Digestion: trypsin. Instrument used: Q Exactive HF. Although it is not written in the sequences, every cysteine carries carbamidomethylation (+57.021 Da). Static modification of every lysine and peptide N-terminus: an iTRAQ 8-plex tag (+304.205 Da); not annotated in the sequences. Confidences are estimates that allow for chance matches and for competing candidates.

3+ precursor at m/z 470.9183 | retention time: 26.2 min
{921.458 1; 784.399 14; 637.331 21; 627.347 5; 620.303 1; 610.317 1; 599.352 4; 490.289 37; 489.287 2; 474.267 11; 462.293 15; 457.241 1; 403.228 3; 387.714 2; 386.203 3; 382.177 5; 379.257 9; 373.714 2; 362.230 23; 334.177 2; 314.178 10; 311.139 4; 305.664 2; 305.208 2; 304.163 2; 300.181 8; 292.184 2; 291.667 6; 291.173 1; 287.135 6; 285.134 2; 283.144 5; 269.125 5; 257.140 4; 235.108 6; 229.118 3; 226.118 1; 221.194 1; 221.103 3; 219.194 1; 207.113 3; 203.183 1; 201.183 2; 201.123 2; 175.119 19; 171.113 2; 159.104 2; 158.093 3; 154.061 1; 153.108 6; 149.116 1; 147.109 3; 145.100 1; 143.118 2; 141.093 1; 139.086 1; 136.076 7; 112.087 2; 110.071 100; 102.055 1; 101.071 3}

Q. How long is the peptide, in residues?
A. Residue count: 9.

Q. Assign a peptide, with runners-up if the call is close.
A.
- GQHFYAVER, probability 0.99

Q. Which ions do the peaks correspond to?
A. 101.071 [immonium Q] | 102.055 [immonium E] | 110.071 [immonium H] | 112.087 [immonium R-NH3] | 136.076 [immonium Y] | 143.118 [internal AV-CO] | 158.093 [y1-NH3] | 171.113 [internal AV] | 175.119 [y1] | 201.123 [internal VE-CO] | 207.113 [internal YA-CO] | 229.118 [internal VE] | 235.108 [internal YA] | 257.140 [internal HF-CO] | 283.144 [internal FY-CO] | 285.134 [internal HF] | 287.135 [y2-NH3] | 304.163 [y2] | 305.664 [b3-NH3++] | 311.139 [internal FY] | 314.178 [b3++] | 334.177 [internal YAV] | 362.230 [b1] | 382.177 [internal FYA] | 386.203 [y3-NH3] | 387.714 [b4++] | 403.228 [y3] | 457.241 [y4-NH3] | 462.293 [a2] | 474.267 [y4] | 490.289 [b2] | 599.352 [a3] | 610.317 [b3-NH3] | 620.303 [y5-NH3] | 627.347 [b3] | 637.331 [y5] | 784.399 [y6] | 921.458 [y7]

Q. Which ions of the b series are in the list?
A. b1, b2, b3 and b4.

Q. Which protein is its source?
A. LIM zinc-binding domain-containing protein (A0A8C2RQW8), residues 381 to 389; number of other genes with the same peptide: 1.

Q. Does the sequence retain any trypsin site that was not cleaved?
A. Zero missed sites.